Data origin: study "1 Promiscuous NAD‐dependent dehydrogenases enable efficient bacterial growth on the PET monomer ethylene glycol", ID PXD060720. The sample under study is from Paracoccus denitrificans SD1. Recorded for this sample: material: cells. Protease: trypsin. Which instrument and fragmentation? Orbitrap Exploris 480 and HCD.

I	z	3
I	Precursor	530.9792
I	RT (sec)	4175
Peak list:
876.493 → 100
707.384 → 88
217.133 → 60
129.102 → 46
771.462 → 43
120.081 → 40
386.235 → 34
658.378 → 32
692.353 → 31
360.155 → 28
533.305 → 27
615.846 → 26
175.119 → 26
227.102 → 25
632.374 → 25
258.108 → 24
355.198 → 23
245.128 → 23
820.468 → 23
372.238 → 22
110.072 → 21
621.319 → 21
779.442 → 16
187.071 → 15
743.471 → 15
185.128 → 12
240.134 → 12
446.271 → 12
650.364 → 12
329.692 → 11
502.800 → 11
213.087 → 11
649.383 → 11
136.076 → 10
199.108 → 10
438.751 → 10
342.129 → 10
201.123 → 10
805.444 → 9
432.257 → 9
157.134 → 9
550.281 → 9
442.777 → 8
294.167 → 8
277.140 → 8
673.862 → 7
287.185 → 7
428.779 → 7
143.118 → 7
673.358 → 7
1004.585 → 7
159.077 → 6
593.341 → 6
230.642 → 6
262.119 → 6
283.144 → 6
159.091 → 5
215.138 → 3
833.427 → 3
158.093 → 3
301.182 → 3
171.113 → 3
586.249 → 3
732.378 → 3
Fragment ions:
175.119 → y1 +R
446.271 → y4 +ATV
593.341 → y5 +F
650.364 → y6 +G
707.384 → y7 +G
820.468 → y8 +I
649.383 → y13^2
294.167 → b2 +HR
301.182 → b5^2 +PPL
658.378 → b6 +G
329.692 → b6^2
771.462 → b7 +L
386.235 → b7^2
442.777 → b8^2 +I
158.093 → y1-17
277.140 → b2-17
743.471 → a7
262.119 → int(GGF)
110.072 → imm(H)
120.081 → imm(F)
Proposed sequence: HRPPLGLIGGFATVR
Estimated probability: 0.99
PTMs: none | Molecular formula: C73H119N23O17 | Mass error: +0.2 ppm | Share of listed intensity explained: 36% | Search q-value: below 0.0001 | Protein match: Cyclic nucleotide-binding protein (Pden_4553, A1BAS2) | Position in protein: 468-482 | Organism: Paracoccus denitrificans
Another precursor seems to contribute: DAALAAFMPR (2+), giving b2 187.071, b3 258.108, y4 550.281, y5 621.319, y6 692.353, y7 805.444